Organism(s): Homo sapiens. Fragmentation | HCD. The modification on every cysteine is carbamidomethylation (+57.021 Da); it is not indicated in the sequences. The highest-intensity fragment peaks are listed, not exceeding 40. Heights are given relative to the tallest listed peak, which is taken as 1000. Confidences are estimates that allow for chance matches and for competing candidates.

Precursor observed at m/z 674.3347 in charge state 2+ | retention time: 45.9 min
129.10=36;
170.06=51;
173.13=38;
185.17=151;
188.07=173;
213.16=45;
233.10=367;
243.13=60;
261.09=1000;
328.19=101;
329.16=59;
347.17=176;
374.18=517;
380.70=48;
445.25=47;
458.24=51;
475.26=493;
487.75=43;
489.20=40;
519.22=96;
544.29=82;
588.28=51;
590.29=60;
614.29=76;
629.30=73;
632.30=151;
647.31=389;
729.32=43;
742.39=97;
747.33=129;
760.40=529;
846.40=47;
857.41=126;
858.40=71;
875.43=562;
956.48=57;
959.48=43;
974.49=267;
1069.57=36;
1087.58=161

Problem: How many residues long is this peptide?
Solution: 12 residues long.

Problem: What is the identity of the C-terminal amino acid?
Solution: It is lysine (K).

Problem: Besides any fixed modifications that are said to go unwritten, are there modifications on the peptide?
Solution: None.

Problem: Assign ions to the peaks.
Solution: 475.26 y4, 590.29 y5, 647.31 y6, 760.40 y7, 380.70 y7++, 875.43 y8, 974.49 y9, 487.75 y9++, 1087.58 y10, 544.29 y10++, 261.09 b2, 374.18 b3, 588.28 b5, 129.10 y1-H2O, 458.24 y4-NH3, 629.30 y6-H2O, 742.39 y7-H2O, 857.41 y8-H2O, 858.40 y8-NH3, 956.48 y9-H2O, 1069.57 y10-H2O, 233.10 a2, 185.17 LV-CO internal, 213.16 LV internal, 243.13 EL internal, 328.19 LVD internal, 329.16 DGR internal

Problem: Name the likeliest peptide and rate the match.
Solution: MELVDLGDGRDK - 99%

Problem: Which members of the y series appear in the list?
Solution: y4, y5, y6, y7, y8, y9 and y10.